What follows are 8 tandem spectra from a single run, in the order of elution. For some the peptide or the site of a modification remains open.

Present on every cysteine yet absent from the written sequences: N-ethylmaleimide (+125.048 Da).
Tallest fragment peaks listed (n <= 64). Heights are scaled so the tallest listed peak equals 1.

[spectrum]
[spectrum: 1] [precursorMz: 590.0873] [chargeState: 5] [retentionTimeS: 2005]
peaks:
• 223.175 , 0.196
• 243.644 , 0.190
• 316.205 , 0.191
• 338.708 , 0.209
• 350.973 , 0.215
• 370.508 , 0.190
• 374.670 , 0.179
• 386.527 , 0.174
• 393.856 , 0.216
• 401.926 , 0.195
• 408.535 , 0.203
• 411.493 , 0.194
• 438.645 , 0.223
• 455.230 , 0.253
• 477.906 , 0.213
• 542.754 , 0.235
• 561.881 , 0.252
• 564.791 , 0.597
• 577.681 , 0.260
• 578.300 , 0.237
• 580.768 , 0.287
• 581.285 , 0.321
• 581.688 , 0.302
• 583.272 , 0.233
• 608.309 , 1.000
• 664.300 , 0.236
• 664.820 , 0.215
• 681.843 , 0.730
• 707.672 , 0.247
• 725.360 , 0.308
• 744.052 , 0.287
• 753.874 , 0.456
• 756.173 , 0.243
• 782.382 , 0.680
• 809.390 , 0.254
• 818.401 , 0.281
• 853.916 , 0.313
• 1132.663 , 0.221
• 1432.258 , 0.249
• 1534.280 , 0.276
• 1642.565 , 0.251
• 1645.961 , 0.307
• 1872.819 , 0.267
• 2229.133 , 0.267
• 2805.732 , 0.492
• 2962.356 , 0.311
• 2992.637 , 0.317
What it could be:
1. QNKQQAQPSTEAAGGSFSGSVGNKHHHR as its M+1 isotope, 45%
2. QN[Deamidated]KQQAQPSTEAAGGSFSGSVGNKHHHR, 5%
Either deamidation, or the instrument picked a heavier isotope.
Measured neutral mass: 2945.400 Da (M+1 peak)
Assignments under the best match:
564.791: y10^2+
608.309: y11^2+
681.843: y12^2+
725.360: y13^2+
753.874: y14^2+
782.382: y15^2+
809.390: b7-NH3

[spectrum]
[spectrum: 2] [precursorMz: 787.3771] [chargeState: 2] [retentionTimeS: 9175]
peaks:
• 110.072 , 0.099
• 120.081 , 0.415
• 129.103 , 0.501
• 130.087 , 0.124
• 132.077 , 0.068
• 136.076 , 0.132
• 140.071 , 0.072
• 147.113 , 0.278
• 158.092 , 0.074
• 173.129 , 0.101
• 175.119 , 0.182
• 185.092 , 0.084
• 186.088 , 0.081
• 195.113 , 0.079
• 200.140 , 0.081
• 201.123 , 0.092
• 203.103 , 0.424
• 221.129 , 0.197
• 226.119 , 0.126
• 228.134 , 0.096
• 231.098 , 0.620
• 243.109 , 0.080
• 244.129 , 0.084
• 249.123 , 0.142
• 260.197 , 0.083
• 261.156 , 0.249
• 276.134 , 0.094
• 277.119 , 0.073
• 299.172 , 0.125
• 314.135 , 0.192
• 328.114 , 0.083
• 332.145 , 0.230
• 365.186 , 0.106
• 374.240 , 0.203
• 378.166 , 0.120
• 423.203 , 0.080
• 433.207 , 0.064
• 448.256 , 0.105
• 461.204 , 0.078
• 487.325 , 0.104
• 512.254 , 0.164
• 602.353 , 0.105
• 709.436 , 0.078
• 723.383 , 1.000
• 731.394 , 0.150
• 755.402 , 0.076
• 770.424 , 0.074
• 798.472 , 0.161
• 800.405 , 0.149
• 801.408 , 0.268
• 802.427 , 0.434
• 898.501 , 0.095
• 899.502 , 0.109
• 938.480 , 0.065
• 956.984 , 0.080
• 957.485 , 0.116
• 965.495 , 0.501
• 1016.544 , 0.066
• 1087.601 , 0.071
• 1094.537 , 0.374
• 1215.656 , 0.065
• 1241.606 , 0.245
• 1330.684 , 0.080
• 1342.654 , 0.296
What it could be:
1. TETFEYAEDIINK as its M+1 isotope, 99%
Mods: none
Theoretical neutral mass: 1571.7355 Da
Matched intensity: 58%
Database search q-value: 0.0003
Measured neutral mass: 1572.740 Da (M+1 peak)
Assignments:
120.081: imm F
129.103: y1-H2O
130.087: y1-NH3
136.076: imm Y
147.113: y1
200.140: int. IN-CO
203.103: a2
221.129: int. TF-CO
228.134: int. IN
231.098: b2
244.129: y2-NH3
249.123: int. TF
261.156: y2
277.119: int. FE
314.135: b3-H2O
332.145: b3
374.240: y3
378.166: int. ETF
461.204: b4-H2O
487.325: y4
602.353: y5
731.394: y6
802.427: y7
965.495: y8
1094.537: y9
1241.606: y10
1342.654: y11

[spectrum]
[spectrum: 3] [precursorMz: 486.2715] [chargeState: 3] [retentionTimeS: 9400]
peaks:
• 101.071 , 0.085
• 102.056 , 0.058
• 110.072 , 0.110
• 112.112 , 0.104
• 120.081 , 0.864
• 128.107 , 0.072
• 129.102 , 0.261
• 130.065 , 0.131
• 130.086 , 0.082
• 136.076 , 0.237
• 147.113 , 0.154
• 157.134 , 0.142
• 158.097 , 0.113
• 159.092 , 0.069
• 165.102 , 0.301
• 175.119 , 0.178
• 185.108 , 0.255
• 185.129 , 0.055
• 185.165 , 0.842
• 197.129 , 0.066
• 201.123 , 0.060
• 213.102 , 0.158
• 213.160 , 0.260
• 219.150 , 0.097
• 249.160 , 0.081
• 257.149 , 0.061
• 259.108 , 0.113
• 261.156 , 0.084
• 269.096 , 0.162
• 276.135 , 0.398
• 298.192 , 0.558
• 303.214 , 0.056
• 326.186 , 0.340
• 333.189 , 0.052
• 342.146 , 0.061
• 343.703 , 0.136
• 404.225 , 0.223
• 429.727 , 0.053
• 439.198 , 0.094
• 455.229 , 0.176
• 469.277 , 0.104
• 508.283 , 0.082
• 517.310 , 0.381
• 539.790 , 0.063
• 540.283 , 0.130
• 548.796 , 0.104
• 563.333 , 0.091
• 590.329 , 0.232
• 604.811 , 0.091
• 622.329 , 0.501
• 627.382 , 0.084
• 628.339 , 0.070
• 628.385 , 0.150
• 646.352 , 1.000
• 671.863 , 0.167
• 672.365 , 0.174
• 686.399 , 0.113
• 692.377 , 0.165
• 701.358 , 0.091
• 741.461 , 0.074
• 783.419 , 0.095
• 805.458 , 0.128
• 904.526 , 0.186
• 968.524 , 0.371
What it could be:
1. IVFQYLEM[Oxidation]LRK as its M+1 isotope, 99%
Mods: oxidation on M8
Theoretical neutral mass: 1454.7956 Da
Matched intensity: 56%
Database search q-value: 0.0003
Measured neutral mass: 1455.793 Da (M+1 peak)
Assignments:
101.071: imm Q
102.056: imm E
120.081: imm F
129.102: y1-H2O
130.086: y1-NH3
136.076: imm Y
147.113: y1
185.165: a2
213.160: b2
276.135: int. FQ
303.214: y2
439.198: int. FQY
539.790: y8-H2O^2+
540.283: y8-NH3^2+
548.796: y8^2+
563.333: y4
590.329: y9-CH4SO^2+
622.329: y9^2+
646.352: b10-H2O^2+
671.863: y10^2+
672.365: y10^2+ isotope
692.377: y5
741.461: y6-CH4SO
805.458: y6
904.526: y7-CH4SO
968.524: y7

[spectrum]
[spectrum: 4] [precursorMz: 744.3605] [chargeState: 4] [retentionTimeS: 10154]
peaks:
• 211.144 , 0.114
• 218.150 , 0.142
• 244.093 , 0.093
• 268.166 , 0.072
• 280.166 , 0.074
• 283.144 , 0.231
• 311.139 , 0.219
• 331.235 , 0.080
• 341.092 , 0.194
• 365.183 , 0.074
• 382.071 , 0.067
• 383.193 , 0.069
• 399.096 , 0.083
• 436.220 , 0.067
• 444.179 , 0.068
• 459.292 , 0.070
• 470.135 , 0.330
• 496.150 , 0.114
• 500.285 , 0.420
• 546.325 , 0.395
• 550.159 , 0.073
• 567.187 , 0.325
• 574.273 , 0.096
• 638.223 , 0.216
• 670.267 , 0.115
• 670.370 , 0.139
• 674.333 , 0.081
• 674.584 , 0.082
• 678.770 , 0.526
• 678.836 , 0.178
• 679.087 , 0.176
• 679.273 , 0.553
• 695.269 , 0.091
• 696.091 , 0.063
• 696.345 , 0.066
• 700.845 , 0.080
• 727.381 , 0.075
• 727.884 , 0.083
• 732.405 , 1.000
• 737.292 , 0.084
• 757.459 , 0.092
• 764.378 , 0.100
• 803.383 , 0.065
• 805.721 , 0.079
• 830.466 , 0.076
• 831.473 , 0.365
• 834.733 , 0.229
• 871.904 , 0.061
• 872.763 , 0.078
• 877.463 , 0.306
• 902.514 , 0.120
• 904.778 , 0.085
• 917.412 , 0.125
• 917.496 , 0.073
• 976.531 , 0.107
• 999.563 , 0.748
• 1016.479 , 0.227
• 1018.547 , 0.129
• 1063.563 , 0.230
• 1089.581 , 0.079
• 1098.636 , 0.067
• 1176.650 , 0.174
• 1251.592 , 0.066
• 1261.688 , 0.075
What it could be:
1. SSSPLSSGSLQSLHTSSNSIVDDIHFDR as its M+1 isotope, 90%
Mods: none
Theoretical neutral mass: 2972.4112 Da
Matched intensity: 14%
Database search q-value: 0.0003
Measured neutral mass: 2973.413 Da (M+1 peak)
Assignments:
244.093: b3-H2O
574.273: y4
678.836: y25^4+
679.087: y25^4+ isotope
803.383: y14^2+
805.721: y22^3+
834.733: y23^3+
871.904: y15^2+
904.778: y25^3+
917.412: y7
1016.479: y8
1251.592: y23^2+

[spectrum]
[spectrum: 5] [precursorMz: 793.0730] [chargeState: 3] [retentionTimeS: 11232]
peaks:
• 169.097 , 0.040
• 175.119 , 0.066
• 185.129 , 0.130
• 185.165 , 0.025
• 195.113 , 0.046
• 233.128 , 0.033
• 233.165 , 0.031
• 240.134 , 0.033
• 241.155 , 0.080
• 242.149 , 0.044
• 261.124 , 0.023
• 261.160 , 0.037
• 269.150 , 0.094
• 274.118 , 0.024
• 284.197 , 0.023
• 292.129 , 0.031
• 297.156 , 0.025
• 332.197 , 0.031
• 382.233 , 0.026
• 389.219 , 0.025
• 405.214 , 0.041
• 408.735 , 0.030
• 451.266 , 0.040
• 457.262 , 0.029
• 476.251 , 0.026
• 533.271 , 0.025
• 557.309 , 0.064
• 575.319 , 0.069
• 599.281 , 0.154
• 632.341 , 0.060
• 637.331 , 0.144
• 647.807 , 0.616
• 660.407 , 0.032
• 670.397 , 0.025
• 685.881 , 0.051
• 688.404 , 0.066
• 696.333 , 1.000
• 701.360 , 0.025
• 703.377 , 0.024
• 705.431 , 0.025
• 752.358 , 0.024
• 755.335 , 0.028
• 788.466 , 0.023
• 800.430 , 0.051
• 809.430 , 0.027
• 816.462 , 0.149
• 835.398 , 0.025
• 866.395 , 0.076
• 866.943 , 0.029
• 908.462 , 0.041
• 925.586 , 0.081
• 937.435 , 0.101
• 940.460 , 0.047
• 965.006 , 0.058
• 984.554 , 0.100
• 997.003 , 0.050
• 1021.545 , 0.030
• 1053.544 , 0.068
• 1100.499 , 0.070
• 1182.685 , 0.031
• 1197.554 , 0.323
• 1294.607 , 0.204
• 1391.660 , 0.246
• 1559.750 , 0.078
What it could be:
1. AIVGSFLQPAPPPYANDGEYIR as its M+2 isotope, 99%
Mods: none
Theoretical neutral mass: 2374.1957 Da
Matched intensity: 80%
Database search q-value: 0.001
Measured neutral mass: 2376.197 Da (M+2 peak)
Assignments:
169.097: int. PA
175.119: y1
185.129: b2
195.113: int. PP
233.128: int. PY-CO
233.165: int. FL-CO
242.149: int. LQ
261.124: int. PY
261.160: int. FL
274.118: int. GSF-H2O
284.197: b3
292.129: int. GSF
297.156: int. QPA
389.219: int. FLQ
405.214: int. GSFL
451.266: y3
476.251: int. SFLQ
557.309: b6-H2O
575.319: b6
599.281: y10^2+
637.331: y5
647.807: y11^2+
660.407: a7
670.397: b7-H2O
688.404: b7
696.333: y12^2+
752.358: y6
788.466: a8
816.462: b8
835.398: y15-H2O^2+
866.395: y7
937.435: y8
984.554: b10
1100.499: y9
1197.554: y10
1294.607: y11
1391.660: y12
1559.750: y14

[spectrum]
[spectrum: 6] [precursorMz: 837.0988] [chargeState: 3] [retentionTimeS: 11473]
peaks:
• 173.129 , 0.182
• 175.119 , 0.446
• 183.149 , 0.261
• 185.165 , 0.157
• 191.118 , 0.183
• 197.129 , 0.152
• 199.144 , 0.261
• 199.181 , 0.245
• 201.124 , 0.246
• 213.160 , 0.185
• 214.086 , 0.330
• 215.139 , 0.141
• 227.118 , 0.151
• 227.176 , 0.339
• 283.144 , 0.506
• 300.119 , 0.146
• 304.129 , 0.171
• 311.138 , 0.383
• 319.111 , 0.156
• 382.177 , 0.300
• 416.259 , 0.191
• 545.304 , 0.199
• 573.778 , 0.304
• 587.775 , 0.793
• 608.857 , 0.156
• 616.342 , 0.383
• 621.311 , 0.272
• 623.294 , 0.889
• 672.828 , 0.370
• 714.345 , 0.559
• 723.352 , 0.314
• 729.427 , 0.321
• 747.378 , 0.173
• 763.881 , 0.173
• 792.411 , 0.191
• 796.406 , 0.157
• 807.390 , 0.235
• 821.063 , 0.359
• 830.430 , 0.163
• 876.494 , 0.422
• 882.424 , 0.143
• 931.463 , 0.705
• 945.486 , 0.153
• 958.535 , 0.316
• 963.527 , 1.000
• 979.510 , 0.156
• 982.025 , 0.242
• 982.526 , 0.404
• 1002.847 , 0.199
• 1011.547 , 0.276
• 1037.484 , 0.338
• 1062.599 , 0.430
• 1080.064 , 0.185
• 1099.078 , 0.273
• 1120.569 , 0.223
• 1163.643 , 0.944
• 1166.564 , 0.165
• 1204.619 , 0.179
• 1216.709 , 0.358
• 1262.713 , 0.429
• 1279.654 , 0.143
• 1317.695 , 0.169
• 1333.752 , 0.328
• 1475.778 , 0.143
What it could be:
1. YFAYHNAGLHAVTVSFIAELQR as its M+2 isotope, 99%
Mods: none
Theoretical neutral mass: 2506.2757 Da
Matched intensity: 59%
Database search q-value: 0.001
Measured neutral mass: 2508.275 Da (M+2 peak)
Assignments:
173.129: int. VT-CO
175.119: y1
201.124: int. VT
283.144: a2
311.138: b2
382.177: b3
416.259: y3
545.304: y4
587.775: b10^2+
616.342: y5
623.294: b11^2+
672.828: b12^2+
714.345: b13-H2O^2+
723.352: b13^2+
729.427: y6
763.881: b14-H2O^2+
807.390: b15-H2O^2+
830.430: prec-H2O^3+
876.494: y7
963.527: y8
982.025: y18^2+
982.526: y18^2+ isotope
1037.484: b9
1062.599: y9
1099.078: y20^2+
1163.643: y10
1262.713: y11
1333.752: y12

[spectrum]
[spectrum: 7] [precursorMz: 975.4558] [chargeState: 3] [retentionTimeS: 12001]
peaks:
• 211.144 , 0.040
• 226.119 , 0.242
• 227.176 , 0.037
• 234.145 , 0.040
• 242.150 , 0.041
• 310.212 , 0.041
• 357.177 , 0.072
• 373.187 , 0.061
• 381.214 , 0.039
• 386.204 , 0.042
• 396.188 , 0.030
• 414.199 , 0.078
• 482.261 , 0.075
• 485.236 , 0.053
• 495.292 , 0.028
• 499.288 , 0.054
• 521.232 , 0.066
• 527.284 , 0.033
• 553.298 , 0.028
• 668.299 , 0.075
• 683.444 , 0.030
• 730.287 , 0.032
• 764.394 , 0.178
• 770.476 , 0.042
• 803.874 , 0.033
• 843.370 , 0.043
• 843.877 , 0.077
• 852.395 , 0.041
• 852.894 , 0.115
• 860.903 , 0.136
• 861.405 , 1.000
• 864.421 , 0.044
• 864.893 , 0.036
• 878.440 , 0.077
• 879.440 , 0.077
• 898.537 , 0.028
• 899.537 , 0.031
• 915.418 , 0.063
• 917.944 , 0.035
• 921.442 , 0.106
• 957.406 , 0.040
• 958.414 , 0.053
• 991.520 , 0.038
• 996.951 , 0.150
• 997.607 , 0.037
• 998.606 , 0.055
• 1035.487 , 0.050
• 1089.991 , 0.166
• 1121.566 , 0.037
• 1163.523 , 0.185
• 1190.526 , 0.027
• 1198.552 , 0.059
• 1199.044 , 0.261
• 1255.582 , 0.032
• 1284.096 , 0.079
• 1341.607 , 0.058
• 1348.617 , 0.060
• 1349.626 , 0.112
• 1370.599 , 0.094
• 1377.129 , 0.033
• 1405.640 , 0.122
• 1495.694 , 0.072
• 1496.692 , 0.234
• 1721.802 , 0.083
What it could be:
1. IGADGLAFWYTTEKGDYNGPVFGSSDR as its M+1 isotope, 99%
Mods: none
Theoretical neutral mass: 2922.3461 Da
Matched intensity: 37%
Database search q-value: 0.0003
Measured neutral mass: 2923.346 Da (M+1 peak)
Assignments:
242.150: b3
357.177: b4
386.204: a5
396.188: b5-H2O
414.199: b5
499.288: a6
521.232: y5
527.284: b6
668.299: y6
864.421: y8
864.893: y16^2+
915.418: y17^2+
921.442: y9
996.951: y18^2+
1035.487: y10
1089.991: y19^2+
1163.523: y20^2+
1190.526: y21-NH3^2+
1198.552: y11
1199.044: y21^2+
1255.582: y22^2+
1284.096: y23^2+
1341.607: y24^2+
1370.599: y13
1377.129: y25^2+
1405.640: y26^2+

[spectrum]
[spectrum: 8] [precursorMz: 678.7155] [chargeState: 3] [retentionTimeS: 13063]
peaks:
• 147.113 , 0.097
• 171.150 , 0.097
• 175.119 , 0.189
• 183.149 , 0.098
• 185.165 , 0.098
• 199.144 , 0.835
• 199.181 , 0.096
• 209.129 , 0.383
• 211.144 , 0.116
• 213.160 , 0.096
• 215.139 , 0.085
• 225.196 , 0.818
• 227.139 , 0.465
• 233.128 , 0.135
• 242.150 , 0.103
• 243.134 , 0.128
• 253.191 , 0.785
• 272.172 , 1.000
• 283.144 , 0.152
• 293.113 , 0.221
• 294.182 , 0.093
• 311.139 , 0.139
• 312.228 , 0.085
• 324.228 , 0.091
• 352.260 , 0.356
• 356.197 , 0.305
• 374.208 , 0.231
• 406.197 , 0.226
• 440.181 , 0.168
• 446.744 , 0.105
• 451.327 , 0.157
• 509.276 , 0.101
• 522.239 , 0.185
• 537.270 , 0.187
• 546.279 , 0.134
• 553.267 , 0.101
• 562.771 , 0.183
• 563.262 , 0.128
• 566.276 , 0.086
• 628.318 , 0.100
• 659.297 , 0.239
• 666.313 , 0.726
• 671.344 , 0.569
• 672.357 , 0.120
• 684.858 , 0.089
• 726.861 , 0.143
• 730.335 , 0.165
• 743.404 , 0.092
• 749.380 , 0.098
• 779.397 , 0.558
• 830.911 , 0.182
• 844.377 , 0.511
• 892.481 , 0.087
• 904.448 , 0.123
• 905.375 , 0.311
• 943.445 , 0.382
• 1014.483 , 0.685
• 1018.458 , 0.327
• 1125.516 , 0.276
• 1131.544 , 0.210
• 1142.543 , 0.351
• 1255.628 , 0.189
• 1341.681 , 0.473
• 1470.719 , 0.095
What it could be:
1. [Delta:H(2)C(2)]-ILVVIEPLLIDEDHYAR, 85%
Mods: an acetaldehyde adduct on the N-terminus
Theoretical neutral mass: 2033.1197 Da
Matched intensity: 30%
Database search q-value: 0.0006
Measured neutral mass: 2033.125 Da
Assignments:
175.119: y1
225.196: a2
253.191: b2
312.228: int. LVV
324.228: int. PLL
352.260: b3
451.327: b4
546.279: y4
566.276: y9^2+
671.344: y11^2+
726.861: y12-H2O^2+
905.375: y7
1018.458: y8
1131.544: y9
1341.681: y11
1470.719: y12

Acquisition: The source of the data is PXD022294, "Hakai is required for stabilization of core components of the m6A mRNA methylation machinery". Source species: Drosophila melanogaster. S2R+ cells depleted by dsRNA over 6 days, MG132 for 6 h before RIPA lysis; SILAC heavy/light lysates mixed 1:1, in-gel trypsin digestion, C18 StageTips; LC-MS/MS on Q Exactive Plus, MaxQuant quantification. The sample was digested using trypsin. Spectra from Q Exactive Plus, fragmentation method HCD.